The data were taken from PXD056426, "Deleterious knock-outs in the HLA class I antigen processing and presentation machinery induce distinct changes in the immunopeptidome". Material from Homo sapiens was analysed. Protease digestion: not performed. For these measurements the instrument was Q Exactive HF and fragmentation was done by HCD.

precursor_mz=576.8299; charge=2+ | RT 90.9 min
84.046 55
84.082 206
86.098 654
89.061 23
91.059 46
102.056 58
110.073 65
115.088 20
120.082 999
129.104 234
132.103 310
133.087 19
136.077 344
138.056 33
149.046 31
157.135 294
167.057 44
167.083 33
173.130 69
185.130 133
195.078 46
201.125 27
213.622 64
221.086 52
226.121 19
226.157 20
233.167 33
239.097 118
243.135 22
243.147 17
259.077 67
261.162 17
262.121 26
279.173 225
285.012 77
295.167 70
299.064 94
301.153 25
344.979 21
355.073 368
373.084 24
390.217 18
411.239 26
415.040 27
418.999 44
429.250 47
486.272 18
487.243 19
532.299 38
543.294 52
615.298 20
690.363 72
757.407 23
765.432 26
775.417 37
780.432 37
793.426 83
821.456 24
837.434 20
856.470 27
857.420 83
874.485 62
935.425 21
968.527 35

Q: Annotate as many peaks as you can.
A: {"imm(K-NH3)": 84.082, "imm(L/I)": 86.098, "imm(F)": 120.082, "y1": 132.103, "a2": 157.135, "b2": 185.130, "int(NK)": 243.147, "y2-H2O": 261.162, "int(FN)": 262.121, "y2": 279.173, "int(GGSV)": 301.153, "int(FNK)": 390.217, "b8-H2O": 757.407, "b8": 775.417, "y8": 821.456, "b9-H2O": 856.470, "b9": 874.485, "y9": 968.527}

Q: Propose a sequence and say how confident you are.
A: ALFNKGGSVFL
Probability: 99%

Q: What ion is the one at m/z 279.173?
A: The peak at m/z 279.173 comes from y2, that is, the last 2 residues (FL), charge 1+.

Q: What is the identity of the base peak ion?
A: Ion imm(F) is the peak at m/z 120.082: the immonium ion of phenylalanine.

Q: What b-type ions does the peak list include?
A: b2, b8 and b9.

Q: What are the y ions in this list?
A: y1, y2, y8 and y9.